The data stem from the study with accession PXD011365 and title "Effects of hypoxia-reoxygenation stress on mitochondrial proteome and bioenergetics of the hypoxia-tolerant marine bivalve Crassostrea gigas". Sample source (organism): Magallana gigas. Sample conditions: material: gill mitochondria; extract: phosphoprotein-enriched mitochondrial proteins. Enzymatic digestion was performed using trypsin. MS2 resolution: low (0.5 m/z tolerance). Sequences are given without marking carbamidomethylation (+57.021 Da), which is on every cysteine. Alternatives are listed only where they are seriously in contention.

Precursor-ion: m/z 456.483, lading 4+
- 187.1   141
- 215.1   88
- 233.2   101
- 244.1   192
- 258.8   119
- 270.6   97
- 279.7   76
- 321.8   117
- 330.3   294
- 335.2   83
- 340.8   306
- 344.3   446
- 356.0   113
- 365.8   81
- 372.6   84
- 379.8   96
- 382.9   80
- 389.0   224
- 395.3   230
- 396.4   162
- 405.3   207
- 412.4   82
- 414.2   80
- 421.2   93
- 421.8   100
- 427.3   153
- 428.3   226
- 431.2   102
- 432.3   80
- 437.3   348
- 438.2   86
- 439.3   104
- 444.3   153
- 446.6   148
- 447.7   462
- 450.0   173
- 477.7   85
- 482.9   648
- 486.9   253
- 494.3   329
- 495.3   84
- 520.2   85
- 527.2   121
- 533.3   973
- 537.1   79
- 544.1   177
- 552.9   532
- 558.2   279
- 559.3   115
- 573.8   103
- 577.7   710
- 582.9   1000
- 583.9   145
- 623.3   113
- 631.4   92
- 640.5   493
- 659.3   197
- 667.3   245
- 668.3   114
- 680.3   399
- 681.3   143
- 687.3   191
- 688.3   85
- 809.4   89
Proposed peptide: KMGNIDVTFEEHFKK [confident, 99%]
Elemental formula: C82H127N21O24S
Theoretical neutral mass: 1821.9084 Da
Intensity explained: 29%
Protein match: EF-hand domain-containing protein (A0A8W8MDN1)
Protein positions: 39-53
Protein's organism: Magallana gigas
Neutral mass: 1821.903 Da
Order not fixed by the main ion series: K1-N4, F9-K15
Fragment ions: 330.3 b6++, 379.8 b7++, 414.2 b4-NH3, 431.2 b4, 482.9 y7++, 527.2 b5-NH3, 533.3 y8++, 582.9 y9++, 640.5 y10++, 659.3 b6